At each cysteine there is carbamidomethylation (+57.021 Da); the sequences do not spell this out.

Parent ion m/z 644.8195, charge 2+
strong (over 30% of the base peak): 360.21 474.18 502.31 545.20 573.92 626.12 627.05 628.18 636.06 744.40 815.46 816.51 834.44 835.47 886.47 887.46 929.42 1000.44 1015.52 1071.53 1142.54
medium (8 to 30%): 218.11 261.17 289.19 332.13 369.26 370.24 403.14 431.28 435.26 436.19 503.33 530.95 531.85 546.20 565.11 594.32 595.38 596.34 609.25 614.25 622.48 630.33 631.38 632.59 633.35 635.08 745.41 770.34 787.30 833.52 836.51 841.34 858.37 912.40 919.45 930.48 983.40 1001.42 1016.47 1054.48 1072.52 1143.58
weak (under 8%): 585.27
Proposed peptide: AAMEAANQAAAAAK 0.99
Precursor error: +0.2 ppm
Explained intensity: 71%
Backbone bonds with an ion: 13 of 13
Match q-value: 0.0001
Protein: Uncharacterized protein (CHLRE_10g428050v5, A0A2K3D9M9)
Position in protein: 450-463
Organism: Chlamydomonas reinhardtii
Order not shown by the fragments: none
Peak annotations: 218.11 y2, 289.19 y3, 360.21 y4, 403.14 b4, 431.28 y5, 474.18 b5, 502.31 y6, 503.33 y6 isotope, 545.20 b6, 546.20 b6 isotope, 573.92 y12(2+), 609.25 y13(2+), 630.33 y7, 631.38 y7 isotope, 636.06 p-18(2+), 744.40 y8, 745.41 y8 isotope, 770.34 b8-17, 787.30 b8, 815.46 y9, 816.51 y9 isotope, 841.34 b9-17, 858.37 b9, 886.47 y10, 887.46 y10 isotope, 912.40 b10-17, 929.42 b10, 930.48 b10 isotope, 983.40 b11-17, 1000.44 b11, 1001.42 b11 isotope, 1015.52 y11, 1016.47 y11 isotope, 1054.48 b12-17, 1071.53 b12, 1072.52 b12 isotope, 1142.54 b13, 1143.58 b13 isotope

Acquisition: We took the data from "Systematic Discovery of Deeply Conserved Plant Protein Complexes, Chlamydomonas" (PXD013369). The sample was obtained from Chlamydomonas reinhardtii. Conditions of this sample: run type: fraction series; material: whole cells; fraction: 50. The peptides result from digestion with trypsin. Ion dissociation was performed by CID. Fragment tolerance: 0.5 m/z.